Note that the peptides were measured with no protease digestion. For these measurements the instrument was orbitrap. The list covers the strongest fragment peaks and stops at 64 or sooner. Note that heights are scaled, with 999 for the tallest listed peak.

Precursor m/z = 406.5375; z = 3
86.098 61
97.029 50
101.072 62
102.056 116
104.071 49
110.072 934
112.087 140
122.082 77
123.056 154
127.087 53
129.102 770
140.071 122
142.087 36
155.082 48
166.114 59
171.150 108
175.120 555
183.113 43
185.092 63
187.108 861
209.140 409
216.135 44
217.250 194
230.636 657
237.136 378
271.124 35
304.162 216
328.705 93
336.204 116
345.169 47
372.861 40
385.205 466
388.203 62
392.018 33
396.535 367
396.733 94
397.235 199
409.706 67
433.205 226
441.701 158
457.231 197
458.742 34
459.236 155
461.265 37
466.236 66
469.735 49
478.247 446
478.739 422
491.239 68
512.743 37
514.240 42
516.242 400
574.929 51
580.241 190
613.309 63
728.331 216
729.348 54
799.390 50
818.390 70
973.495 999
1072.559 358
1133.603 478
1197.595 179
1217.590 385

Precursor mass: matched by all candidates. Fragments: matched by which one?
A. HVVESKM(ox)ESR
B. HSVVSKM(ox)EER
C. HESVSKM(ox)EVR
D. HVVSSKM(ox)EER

Candidate D, HVVSSKM(ox)EER.

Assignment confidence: secure
Peaks accounted for:
102.056 → imm(E)
110.072 → imm(H)
112.087 → imm(R-NH3)
175.120 → y1
209.140 → a2
237.136 → b2
304.162 → y2
336.204 → b3
385.205 → precursor-CH4SO(3+)
409.706 → y7-CH4SO(2+)
433.205 → y3
441.701 → y7(2+)
459.236 → y8-CH4SO(2+)
491.239 → y8(2+)
516.242 → y4-CH4SO
580.241 → y4
1217.590 → precursor